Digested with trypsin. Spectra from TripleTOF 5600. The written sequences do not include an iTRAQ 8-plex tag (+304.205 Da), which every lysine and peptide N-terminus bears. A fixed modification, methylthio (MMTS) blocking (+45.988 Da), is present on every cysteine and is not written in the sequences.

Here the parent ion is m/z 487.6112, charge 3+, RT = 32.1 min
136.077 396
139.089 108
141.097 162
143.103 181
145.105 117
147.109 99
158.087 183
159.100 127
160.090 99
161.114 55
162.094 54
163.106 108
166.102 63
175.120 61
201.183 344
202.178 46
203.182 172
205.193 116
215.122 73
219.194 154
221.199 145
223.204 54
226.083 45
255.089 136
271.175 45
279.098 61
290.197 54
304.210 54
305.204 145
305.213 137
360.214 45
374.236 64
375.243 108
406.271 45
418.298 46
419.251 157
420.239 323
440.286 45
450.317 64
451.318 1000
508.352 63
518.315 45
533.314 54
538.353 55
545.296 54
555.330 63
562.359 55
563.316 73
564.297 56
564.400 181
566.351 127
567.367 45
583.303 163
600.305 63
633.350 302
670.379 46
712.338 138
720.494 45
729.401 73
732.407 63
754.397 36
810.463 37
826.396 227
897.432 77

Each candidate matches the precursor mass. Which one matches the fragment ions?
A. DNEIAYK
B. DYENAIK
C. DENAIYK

B - DYENAIK. Matched b and y ions by option: 2 for A, 8 for B and 2 for C.

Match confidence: confident
Assignments:
* 136.077 = immonium Y
* 305.213 = whole tag
* 375.243 = y4²⁺
* 420.239 = b1
* 451.318 = y1
* 564.400 = y2
* 583.303 = b2
* 712.338 = b3
* 826.396 = b4
* 897.432 = b5